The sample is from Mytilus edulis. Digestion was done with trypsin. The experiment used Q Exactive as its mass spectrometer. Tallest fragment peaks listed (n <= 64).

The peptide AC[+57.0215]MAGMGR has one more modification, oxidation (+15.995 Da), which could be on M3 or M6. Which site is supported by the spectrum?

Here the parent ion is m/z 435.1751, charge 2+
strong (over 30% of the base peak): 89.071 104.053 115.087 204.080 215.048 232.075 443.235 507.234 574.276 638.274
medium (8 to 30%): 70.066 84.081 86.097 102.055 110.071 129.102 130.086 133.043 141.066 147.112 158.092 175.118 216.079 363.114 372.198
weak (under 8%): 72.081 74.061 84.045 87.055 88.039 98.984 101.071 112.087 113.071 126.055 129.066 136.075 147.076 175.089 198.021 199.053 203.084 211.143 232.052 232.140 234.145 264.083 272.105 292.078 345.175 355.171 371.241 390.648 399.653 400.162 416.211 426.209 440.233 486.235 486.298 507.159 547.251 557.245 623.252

The location is M6: AC[+57.0215]MAGM[+15.9949]GR. b3 at 363.114 and y5 at 507.234 can be explained by M6 but not by M3.

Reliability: almost certain, 98%
Labelled peaks: 104.053 (M immonium), 112.087 (R-NH3 immonium), 133.043 (C(cam) immonium), 158.092 (y1-NH3), 175.118 (y1), 204.080 (a2), 232.075 (b2), 232.140 (y2), 363.114 (b3), 372.198 (y4-CH4SO), 399.653 (y7(2+)), 443.235 (y5-CH4SO), 507.234 (y5), 574.276 (y6-CH4SO), 638.274 (y6)